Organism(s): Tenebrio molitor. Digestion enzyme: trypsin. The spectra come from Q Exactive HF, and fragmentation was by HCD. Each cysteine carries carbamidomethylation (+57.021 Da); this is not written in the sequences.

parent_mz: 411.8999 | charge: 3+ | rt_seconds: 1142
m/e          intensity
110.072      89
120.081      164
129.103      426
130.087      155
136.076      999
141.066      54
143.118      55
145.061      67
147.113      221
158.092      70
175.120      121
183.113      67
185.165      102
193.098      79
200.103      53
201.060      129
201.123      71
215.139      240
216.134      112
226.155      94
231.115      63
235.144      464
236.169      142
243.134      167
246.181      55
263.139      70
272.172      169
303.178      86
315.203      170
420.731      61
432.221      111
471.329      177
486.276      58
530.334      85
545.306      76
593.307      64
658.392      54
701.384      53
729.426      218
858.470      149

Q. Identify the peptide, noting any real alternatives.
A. YVIEAQSKPAK
Estimated probability: 0.99
Alternatives: none

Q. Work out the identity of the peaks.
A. 129.103 = y1-H2O | 130.087 = y1-NH3 | 136.076 = imm. Y | 147.113 = y1 | 200.103 = int. AQ | 201.123 = y2-NH3 | 215.139 = int. IE-CO | 216.134 = int. SK | 226.155 = int. KP | 235.144 = a2 | 243.134 = int. IE | 263.139 = b2 | 315.203 = y3 | 420.731 = y8-H2O(2+) | 486.276 = y9(2+) | 530.334 = y5 | 658.392 = y6 | 729.426 = y7 | 858.470 = y8

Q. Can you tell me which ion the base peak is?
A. The peak at m/z 136.076 is assigned to imm. Y, which represents the immonium ion of tyrosine.

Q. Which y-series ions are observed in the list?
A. y1, y3, y5, y6, y7, y8 and y9.

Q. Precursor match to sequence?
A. Against the calculated m/z of 411.8994, the error is +1.1 ppm.

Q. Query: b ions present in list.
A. b2.